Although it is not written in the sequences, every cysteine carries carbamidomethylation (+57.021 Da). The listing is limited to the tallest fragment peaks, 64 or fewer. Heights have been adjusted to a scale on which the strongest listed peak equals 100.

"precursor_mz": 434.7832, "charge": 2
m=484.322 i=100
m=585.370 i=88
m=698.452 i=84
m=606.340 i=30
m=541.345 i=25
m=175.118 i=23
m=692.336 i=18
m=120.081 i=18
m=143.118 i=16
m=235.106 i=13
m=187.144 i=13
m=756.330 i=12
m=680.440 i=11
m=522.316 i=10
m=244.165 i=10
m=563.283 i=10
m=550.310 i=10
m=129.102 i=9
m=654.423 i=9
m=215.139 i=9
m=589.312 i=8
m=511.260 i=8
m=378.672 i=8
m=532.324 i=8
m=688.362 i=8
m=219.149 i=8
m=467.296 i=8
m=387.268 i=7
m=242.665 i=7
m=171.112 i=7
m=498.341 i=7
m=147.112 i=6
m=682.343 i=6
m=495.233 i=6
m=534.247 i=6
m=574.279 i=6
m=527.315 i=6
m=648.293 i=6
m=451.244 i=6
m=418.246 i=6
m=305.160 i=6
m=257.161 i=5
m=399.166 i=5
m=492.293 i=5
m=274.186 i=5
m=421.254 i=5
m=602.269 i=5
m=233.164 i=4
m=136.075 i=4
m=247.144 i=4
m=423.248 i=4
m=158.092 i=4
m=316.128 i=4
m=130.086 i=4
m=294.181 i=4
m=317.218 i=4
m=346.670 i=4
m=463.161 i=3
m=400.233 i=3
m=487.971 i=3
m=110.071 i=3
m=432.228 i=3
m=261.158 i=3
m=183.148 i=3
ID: GLITPIVR
Confidence in the match: 99%
Alternative assignments: nothing close
Modifications: none | Chemical formula: C40H73N11O10 | Precursor mass error: -2.7 ppm | Cleavages seen: 6 of 7 | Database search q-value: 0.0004 | From protein: 2-oxoacid dehydrogenase acyltransferase catalytic domain-containing protein (PPAR00522_LOCUS17637, A0A7S0VF04) | Position in protein: 134-141 | Precursor neutral mass: 867.552 Da | Order taken from the database: G1-L2
Explained peaks:
m=484.322 i=100 (y(4))
m=585.370 i=88 (y(5))
m=698.452 i=84 (y(6))
m=606.340 i=30 (n/a)
m=541.345 i=25 (n/a)
m=175.118 i=23 (y(1))
m=692.336 i=18 (n/a)
m=120.081 i=18 (n/a)
m=143.118 i=16 (a(2))
m=235.106 i=13 (n/a)
m=187.144 i=13 (internal-IT-28)
m=756.330 i=12 (n/a)
m=680.440 i=11 (y(6)-18)
m=522.316 i=10 (n/a)
m=244.165 i=10 (n/a)
m=563.283 i=10 (n/a)
m=550.310 i=10 (n/a)
m=129.102 i=9 (n/a)
m=654.423 i=9 (n/a)
m=215.139 i=9 (internal-IT)
m=589.312 i=8 (n/a)
m=511.260 i=8 (n/a)
m=378.672 i=8 (n/a)
m=532.324 i=8 (n/a)
m=688.362 i=8 (n/a)
m=219.149 i=8 (n/a)
m=467.296 i=8 (y(4)-17)
m=387.268 i=7 (y(3))
m=242.665 i=7 (y(4)^2)
m=171.112 i=7 (b(2))
m=498.341 i=7 (n/a)
m=147.112 i=6 (n/a)
m=682.343 i=6 (n/a)
m=495.233 i=6 (n/a)
m=534.247 i=6 (n/a)
m=574.279 i=6 (n/a)
m=527.315 i=6 (n/a)
m=648.293 i=6 (n/a)
m=451.244 i=6 (n/a)
m=418.246 i=6 (n/a)
m=305.160 i=6 (n/a)
m=257.161 i=5 (y(2)-17)
m=399.166 i=5 (n/a)
m=492.293 i=5 (n/a)
m=274.186 i=5 (y(2))
m=421.254 i=5 (n/a)
m=602.269 i=5 (n/a)
m=233.164 i=4 (n/a)
m=136.075 i=4 (n/a)
m=247.144 i=4 (n/a)
m=423.248 i=4 (n/a)
m=158.092 i=4 (y(1)-17)
m=316.128 i=4 (n/a)
m=130.086 i=4 (n/a)
m=294.181 i=4 (n/a)
m=317.218 i=4 (n/a)
m=346.670 i=4 (n/a)
m=463.161 i=3 (n/a)
m=400.233 i=3 (n/a)
m=487.971 i=3 (n/a)
m=110.071 i=3 (n/a)
m=432.228 i=3 (n/a)
m=261.158 i=3 (n/a)
m=183.148 i=3 (n/a)

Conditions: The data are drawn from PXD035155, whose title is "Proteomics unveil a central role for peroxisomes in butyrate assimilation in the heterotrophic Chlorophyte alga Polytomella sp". The specimen is from Polytomella sp. SAG 198.80. Experimental condition: strain: SAG 198.80; material: cells; medium: HBP medium with butyrate (1 gC/L); time: exponential growth phase. The peptides result from digestion with trypsin. The mass spectrometer was Q Exactive HF.